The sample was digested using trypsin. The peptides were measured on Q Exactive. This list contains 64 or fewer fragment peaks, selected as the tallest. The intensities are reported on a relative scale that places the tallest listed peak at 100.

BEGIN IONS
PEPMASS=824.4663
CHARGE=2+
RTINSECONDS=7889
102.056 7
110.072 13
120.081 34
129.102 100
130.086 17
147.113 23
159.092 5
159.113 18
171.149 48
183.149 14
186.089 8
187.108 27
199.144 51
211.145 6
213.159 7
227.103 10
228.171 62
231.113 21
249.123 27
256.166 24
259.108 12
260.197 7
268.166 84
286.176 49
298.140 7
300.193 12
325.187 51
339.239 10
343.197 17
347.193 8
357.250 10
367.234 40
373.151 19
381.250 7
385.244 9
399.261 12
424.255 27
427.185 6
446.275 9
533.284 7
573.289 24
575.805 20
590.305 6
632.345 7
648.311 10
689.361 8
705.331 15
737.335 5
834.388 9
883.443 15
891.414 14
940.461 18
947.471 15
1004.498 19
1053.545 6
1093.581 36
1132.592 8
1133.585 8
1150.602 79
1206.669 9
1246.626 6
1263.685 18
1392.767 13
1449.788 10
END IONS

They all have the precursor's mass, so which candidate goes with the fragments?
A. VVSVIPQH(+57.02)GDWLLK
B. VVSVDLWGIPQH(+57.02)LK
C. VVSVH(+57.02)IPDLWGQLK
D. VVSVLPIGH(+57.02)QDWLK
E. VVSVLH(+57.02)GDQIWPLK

D = VVSVLPIGH(+57.02)QDWLK.

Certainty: 0.90
Annotation:
imm(H)	110.072
y(1)-H2O	129.102
y(1)-NH3	130.086
y(1)	147.113
imm(W)	159.092
int. VS-CO	159.113
a(2)	171.149
int. LP-CO	183.149
int. VS	187.108
b(2)	199.144
int. LP	211.145
int. VL	213.159
y(2)	260.197
b(3)-H2O	268.166
b(3)	286.176
int. SVL	300.193
a(4)	357.250
b(4)-H2O	367.234
int. LPIG	381.250
b(4)	385.244
int. VSVL	399.261
y(3)	446.275
y(9)++	575.805
int. PIGH(+57.02)Q	590.305
y(10)++	632.345
y(5)	689.361
int. PIGH(+57.02)QD	705.331
y(6)	883.443
y(7)	940.461
y(8)	1053.545
y(9)-H2O	1132.592
y(9)	1150.602
y(10)	1263.685
y(12)	1449.788